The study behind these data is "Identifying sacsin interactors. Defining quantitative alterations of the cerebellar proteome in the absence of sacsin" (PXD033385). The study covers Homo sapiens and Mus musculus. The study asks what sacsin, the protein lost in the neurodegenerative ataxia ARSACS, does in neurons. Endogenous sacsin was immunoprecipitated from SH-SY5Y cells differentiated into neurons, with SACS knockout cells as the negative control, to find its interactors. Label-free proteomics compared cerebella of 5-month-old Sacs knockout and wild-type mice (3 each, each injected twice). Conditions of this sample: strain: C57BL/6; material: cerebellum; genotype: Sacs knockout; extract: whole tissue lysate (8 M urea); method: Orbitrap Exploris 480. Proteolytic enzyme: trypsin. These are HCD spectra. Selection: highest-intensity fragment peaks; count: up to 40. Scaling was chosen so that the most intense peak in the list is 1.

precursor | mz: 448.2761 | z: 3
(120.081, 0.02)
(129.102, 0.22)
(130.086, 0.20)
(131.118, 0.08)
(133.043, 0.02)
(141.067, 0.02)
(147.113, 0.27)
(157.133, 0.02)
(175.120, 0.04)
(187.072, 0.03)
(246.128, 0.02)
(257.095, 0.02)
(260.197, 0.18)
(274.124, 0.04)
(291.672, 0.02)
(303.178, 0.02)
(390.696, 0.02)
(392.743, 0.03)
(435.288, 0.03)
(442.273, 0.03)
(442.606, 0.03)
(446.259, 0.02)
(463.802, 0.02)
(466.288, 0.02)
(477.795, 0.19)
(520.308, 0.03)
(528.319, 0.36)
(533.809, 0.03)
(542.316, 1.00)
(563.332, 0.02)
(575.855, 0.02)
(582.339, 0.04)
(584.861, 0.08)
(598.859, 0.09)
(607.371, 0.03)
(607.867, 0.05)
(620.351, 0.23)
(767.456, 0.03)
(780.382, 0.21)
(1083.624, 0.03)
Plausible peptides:
1. RRLGLSTLGELK (confidence 0.90)
Molecular formula: C58H107N19O17 | Mass error: -2.1 ppm | Bond coverage: 5 of 11 | Residues whose order the peaks leave open: R1-T7
Interpreted peaks:
  129.10 y1-H2O
  130.09 y1-NH3
  147.11 y1
  187.07 int(GE)
  260.20 y2
  392.74 b7^2
  442.27 precursor-H2O^3
  442.61 precursor-NH3^3
  446.26 y4
  466.29 b4-NH3
  477.80 b9^2
  542.32 b10^2
  584.86 y11-H2O^2
  598.86 b11^2
  767.46 b7-NH3
  1083.62 b10